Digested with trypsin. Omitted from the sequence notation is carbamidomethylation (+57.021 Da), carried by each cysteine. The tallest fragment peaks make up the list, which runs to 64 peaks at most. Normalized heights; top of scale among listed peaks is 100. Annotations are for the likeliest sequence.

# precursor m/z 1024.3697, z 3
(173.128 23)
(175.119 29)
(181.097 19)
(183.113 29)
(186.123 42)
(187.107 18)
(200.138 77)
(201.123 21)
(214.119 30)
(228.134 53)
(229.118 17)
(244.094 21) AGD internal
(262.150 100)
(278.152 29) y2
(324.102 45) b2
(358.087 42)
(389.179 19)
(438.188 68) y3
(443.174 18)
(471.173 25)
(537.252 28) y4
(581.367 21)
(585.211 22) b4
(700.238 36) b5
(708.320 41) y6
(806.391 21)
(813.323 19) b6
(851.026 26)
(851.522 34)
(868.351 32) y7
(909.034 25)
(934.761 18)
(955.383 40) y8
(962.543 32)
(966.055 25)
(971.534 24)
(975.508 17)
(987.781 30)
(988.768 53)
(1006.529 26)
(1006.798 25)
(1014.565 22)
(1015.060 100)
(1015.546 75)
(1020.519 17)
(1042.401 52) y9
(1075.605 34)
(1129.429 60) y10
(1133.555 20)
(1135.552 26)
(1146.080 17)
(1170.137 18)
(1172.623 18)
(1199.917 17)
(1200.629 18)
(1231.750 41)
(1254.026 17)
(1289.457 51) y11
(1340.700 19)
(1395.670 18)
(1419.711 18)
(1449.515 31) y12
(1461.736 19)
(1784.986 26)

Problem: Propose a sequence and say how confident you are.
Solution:
- YCNFDIECNAGDYCCSSSCGNVCMK 99%

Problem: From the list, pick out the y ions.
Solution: y2, y3, y4, y6, y7, y8, y9, y10, y11 and y12.

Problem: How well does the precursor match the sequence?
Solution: A theoretical m/z of 1024.3669 puts the error at +2.7 ppm.

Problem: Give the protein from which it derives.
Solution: WAP domain-containing protein (M3Z1Q1, Mustela putorius), residues 58 to 82 (other genes whose proteins hold it: 1).